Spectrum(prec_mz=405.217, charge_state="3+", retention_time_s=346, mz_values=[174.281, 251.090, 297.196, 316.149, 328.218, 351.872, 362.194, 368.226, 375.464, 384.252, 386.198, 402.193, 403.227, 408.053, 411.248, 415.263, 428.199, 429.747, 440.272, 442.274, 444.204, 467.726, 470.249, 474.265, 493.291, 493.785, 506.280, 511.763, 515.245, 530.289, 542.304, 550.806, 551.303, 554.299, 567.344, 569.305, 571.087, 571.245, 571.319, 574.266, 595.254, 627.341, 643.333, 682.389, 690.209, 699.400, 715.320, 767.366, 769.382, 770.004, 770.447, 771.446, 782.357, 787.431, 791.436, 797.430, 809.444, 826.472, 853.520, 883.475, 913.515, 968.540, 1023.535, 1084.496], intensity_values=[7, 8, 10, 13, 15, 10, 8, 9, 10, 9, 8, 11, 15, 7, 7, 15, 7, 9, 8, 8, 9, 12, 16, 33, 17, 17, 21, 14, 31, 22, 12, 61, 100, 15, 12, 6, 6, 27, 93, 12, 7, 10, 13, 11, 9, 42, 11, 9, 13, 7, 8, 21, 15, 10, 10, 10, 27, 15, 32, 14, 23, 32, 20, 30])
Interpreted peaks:
mz,ion
403.227,y4+
474.265,y5+ +A
571.319,y6+ +P
770.447,y8+ +AK
493.291,y10++ +SK
550.806,y11++ +D
444.204,b4+
515.245,b5+ +A
643.333,b6+ +K
386.198,y4-NH3+
554.299,y6-NH3+
682.389,y7-NH3+
968.540,y10-NH3+
368.226,AKPA internal
415.263,SKAK internal
First choice: (+42.01)-ADSKAKPAKAAN
Certainty: probable
Modifications: acetylation on the N-terminus | Share of listed intensity explained: 33% | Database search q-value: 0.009 | Taxon: Mus musculus | Order not shown by the fragments: S3-K4, K9-N12

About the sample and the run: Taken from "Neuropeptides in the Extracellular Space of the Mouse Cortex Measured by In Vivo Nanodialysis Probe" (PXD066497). In terms of species, the sample is from Mus musculus. The peptides under study were measured in the absence of a protease digestion step. Run on timsTOF Pro.